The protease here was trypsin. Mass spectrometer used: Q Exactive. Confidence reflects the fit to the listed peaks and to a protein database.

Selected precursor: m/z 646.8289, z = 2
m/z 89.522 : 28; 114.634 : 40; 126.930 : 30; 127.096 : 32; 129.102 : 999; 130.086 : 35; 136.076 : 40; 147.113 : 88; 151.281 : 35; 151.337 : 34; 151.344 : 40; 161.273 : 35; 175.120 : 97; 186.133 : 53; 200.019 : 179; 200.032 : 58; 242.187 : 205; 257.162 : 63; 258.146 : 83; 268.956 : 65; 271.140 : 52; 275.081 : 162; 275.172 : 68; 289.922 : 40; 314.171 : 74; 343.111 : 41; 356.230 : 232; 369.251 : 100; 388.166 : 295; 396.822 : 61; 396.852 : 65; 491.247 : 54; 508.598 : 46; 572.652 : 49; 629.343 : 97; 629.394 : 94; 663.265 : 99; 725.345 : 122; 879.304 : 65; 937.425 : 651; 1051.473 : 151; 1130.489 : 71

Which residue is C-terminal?
Lysine (K)

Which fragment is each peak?
y1-H2O+ at 129.102, y1-NH3+ at 130.086, Y immonium at 136.076, y1+ at 147.113, b2+ at 242.187, y2-H2O+ at 257.162, y2-NH3+ at 258.146, y2+ at 275.172, b3+ at 356.230, y4+ at 491.247, internal PDAYTD at 663.265, y6+ at 725.345, y8+ at 937.425, y9+ at 1051.473

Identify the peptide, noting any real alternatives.
LKNPDAYTDQK (99%)